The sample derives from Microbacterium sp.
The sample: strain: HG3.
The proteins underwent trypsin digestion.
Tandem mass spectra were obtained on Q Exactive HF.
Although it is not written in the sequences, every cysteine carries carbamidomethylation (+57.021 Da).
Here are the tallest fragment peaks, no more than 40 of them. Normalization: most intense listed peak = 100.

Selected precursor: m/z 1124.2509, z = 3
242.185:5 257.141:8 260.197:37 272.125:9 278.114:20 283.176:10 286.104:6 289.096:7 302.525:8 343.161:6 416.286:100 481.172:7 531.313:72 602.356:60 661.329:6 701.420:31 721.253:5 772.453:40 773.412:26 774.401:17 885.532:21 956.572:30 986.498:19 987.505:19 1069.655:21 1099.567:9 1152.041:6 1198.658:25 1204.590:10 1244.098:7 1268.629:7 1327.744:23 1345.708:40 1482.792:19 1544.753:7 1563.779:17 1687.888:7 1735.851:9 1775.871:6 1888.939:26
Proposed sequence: YNTGPKPLDLVFHGGSGSTDEEIALAVAN[Deamidated]GVIK
Probability: 99%
Other contenders: nothing close
Formula: C150H236N38O50
Theoretical neutral mass: 3369.7093 Da
Share of listed intensity explained: 81%
Bonds covered: 18 of 32
Stretches of unproven order: Y1-N2, T3-K6, P7-D9, G14-S16, G17-D20, G30-V31, I32-K33
Ions assigned:
| m/z | ion |
|---|---|
| 260.197 | y2 |
| 416.286 | y4 |
| 531.313 | y5 |
| 602.356 | y6 |
| 701.420 | y7 |
| 772.453 | y8 |
| 885.532 | y9 |
| 956.572 | y10 |
| 1069.655 | y11 |
| 1327.744 | y13 |
| 1687.888 | y17 |
| 1888.939 | y20 |
| 278.114 | b2 |
| 661.329 | b6 |
| 986.498 | b9 |
| 1099.567 | b10 |
| 1198.658 | b11 |
| 1345.708 | b12 |
| 1482.792 | b13 |
| 242.185 | y2-H2O |
| 272.125 | int N[Deamidated]GV |
| 283.176 | int GPK |
| 343.161 | int VAN[Deamidated]G |
| 987.505 | b9 iso1 |